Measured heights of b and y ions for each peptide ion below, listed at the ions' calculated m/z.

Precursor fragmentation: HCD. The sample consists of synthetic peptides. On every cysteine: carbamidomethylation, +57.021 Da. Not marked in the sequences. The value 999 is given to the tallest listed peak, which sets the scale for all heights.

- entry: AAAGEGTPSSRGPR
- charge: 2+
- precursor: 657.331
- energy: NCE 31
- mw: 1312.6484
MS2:
[143.081, 147] (b_2)
[175.119, 94] (y_1)
[214.119, 82] (b_3)
[271.140, 91] (b_4)
[272.172, 45] (y_2)
[329.193, 193] (y_3)
[378.709, 130] (y_7++)
[400.183, 95] (b_5)
[429.233, 44] (y_8++)
[457.204, 40] (b_6)
[457.744, 999] (y_9++)
[485.294, 29] (y_4)
[522.265, 44] (y_10++)
[550.776, 165] (y_11++)
[558.252, 107] (b_7)
[586.294, 349] (y_12++)
[621.813, 159] (y_13++)
[756.411, 237] (y_7)
[914.480, 96] (y_9)
[985.470, 110] (b_11)
[1042.491, 35] (b_12)
[1100.544, 35] (y_11)
[1139.544, 62] (b_13)
[1171.581, 23] (y_12)

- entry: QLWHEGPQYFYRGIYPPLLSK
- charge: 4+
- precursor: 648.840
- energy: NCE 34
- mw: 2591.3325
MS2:
[147.113, 472] (y_1)
[234.145, 999] (y_2)
[242.150, 149] (b_2)
[283.148, 95] (b_4++)
[327.713, 266] (y_6++)
[347.229, 494] (y_3)
[424.706, 102] (b_7++)
[460.313, 89] (y_4)
[557.366, 618] (y_5)
[565.288, 61] (b_4)
[614.670, 88] (y_15+++)
[653.880, 247] (y_11++)
[654.419, 998] (y_6)
[722.377, 110] (y_18+++)
[727.414, 497] (y_12++)
[751.352, 95] (b_6)
[808.945, 616] (y_13++)
[848.405, 161] (b_7)
[872.975, 118] (y_14++)
[888.436, 52] (b_14++)
[921.501, 94] (y_15++)
[950.012, 142] (y_16++)
[969.968, 44] (b_15++)
[1014.533, 89] (y_17++)

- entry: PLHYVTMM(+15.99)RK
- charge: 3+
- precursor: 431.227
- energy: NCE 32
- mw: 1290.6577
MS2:
[147.113, 503] (y_1)
[211.144, 198] (b_2)
[256.137, 148] (b_4++)
[291.149, 100] (y_4++)
[303.214, 108] (y_2)
[305.671, 82] (b_5++)
[341.672, 168] (y_5++)
[348.203, 999] (b_3)
[356.195, 53] (b_6++)
[391.207, 70] (y_6++)
[450.249, 231] (y_3)
[472.738, 184] (y_7++)
[511.266, 539] (b_4)
[541.268, 652] (y_8++)
[581.290, 290] (y_4)
[597.810, 200] (y_9++)
[610.335, 117] (b_5)
[682.337, 659] (y_5)
[711.382, 80] (b_6)
[781.406, 355] (y_6)
[944.469, 285] (y_7)

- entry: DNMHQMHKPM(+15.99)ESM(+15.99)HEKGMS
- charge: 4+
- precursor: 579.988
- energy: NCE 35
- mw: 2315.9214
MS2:
[106.050, 999] (y_1)
[230.077, 712] (b_2)
[237.090, 38] (y_2)
[344.658, 116] (y_6++)
[422.207, 151] (y_4)
[432.507, 107] (y_11+++)
[447.671, 46] (b_7++)
[461.691, 58] (y_8++)
[475.205, 57] (y_12+++)
[494.869, 50] (b_12+++)
[498.177, 83] (b_4)
[511.718, 512] (b_8++)
[564.572, 43] (y_14+++)
[607.258, 85] (y_15+++)
[626.235, 130] (b_5)
[648.257, 462] (y_11++)
[652.944, 233] (y_16+++)
[675.280, 136] (b_16+++)
[688.308, 187] (y_6)
[694.287, 157] (b_17+++)
[696.624, 105] (y_17+++)
[712.304, 92] (y_12++)
[737.967, 98] (b_18+++)
[757.276, 86] (b_6)
[894.335, 89] (b_7)

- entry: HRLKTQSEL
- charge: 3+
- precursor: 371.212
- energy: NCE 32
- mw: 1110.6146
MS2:
[132.102, 999] (y_1)
[268.177, 109] (b_4++)
[294.167, 517] (b_2)
[318.701, 127] (b_5++)
[382.730, 293] (b_6++)
[407.251, 227] (b_3)
[426.246, 223] (b_7++)
[490.767, 79] (b_8++)
[535.346, 294] (b_4)
[636.394, 71] (b_5)

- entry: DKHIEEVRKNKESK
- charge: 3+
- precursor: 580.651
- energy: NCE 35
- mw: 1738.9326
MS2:
[147.113, 235] (y_1)
[234.145, 278] (y_2)
[244.129, 240] (b_2)
[381.188, 74] (b_3)
[494.272, 93] (b_4)
[494.799, 281] (y_8++)
[623.841, 198] (y_10++)
[680.383, 666] (y_11++)
[748.913, 999] (y_12++)
[753.905, 139] (b_12++)

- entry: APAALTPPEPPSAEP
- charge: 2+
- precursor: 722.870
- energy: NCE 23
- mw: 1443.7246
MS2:
[116.071, 359] (y_1)
[245.113, 216] (y_2)
[311.171, 147] (b_4)
[424.255, 345] (b_5)
[525.303, 811] (b_6)
[597.288, 375] (y_6)
[848.451, 999] (b_9)
[920.436, 894] (y_9)
[1200.626, 387] (b_13)
[1329.668, 232] (b_14)

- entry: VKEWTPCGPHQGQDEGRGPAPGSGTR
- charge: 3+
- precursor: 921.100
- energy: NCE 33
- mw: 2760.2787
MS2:
[175.119, 100] (y_1)
[228.171, 178] (b_2)
[333.188, 29] (y_3)
[357.213, 253] (b_3)
[506.768, 62] (y_11++)
[528.253, 32] (b_9++)
[543.293, 50] (b_4)
[571.289, 214] (y_12++)
[644.340, 124] (b_5)
[645.331, 53] (y_7)
[721.343, 127] (y_15++)
[742.384, 43] (y_8)
[785.372, 71] (y_16++)
[799.406, 114] (y_9)
[853.901, 50] (y_17++)
[902.428, 128] (y_18++)
[930.938, 172] (y_19++)
[1010.954, 60] (y_20++)
[1059.480, 999] (y_21++)
[1110.004, 208] (y_22++)
[1141.571, 140] (y_12)
[1203.044, 103] (y_23++)
[1267.565, 60] (y_24++)

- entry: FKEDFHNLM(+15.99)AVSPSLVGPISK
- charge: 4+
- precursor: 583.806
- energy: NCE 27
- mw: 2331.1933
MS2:
[147.113, 33] (y_1)
[222.644, 55] (y_4++)
[234.145, 119] (y_2)
[251.155, 23] (y_5++)
[276.171, 40] (b_2)
[300.689, 87] (y_6++)
[357.231, 25] (y_7++)
[393.515, 39] (b_9+++)
[444.282, 226] (y_4)
[449.274, 303] (y_9++)
[459.709, 14] (b_7++)
[479.227, 165] (b_12+++)
[492.790, 35] (y_10++)
[501.303, 999] (y_5)
[516.251, 39] (b_8++)
[520.240, 44] (b_4)
[540.589, 23] (b_14+++)
[589.769, 166] (b_9++)
[600.372, 730] (y_6)
[625.287, 324] (b_10++)
[674.821, 339] (b_11++)
[686.351, 63] (y_19+++)
[713.456, 174] (y_7)
[718.337, 509] (b_12++)
[766.864, 34] (b_13++)
[800.488, 129] (y_8)
[804.367, 21] (b_6)
[810.380, 295] (b_14++)
[866.922, 165] (b_15++)
[897.540, 121] (y_9)
[984.572, 52] (y_10)
[1031.495, 25] (b_8)
[1348.635, 55] (b_11)
[1435.667, 26] (b_12)

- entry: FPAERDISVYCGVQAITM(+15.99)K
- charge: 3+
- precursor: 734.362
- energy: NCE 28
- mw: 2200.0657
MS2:
[147.113, 326] (y_1)
[294.148, 142] (y_2)
[395.196, 399] (y_3)
[508.280, 348] (y_4)
[512.252, 205] (y_9++)
[579.317, 391] (y_5)
[593.783, 241] (y_10++)
[698.322, 259] (b_12++)
[707.376, 728] (y_6)
[811.885, 165] (b_14++)
[829.420, 172] (b_7)
[863.466, 998] (y_8)
[878.940, 198] (y_15++)
[916.452, 320] (b_8)
[978.979, 287] (y_17++)
[1015.521, 999] (b_9)
[1023.496, 577] (y_9)
[1027.506, 269] (y_18++)
[1178.584, 493] (b_10)
[1186.559, 277] (y_10)
[1395.636, 148] (b_12)
[1494.705, 109] (b_13)

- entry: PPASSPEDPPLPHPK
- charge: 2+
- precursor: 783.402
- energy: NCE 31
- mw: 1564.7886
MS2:
[244.166, 214] (y_2)
[266.150, 47] (b_3)
[440.214, 49] (b_5)
[478.277, 188] (y_4)
[661.822, 143] (b_13++)
[781.336, 902] (b_8)
[785.467, 999] (y_7)
[1088.526, 205] (b_11)
[1126.589, 52] (y_10)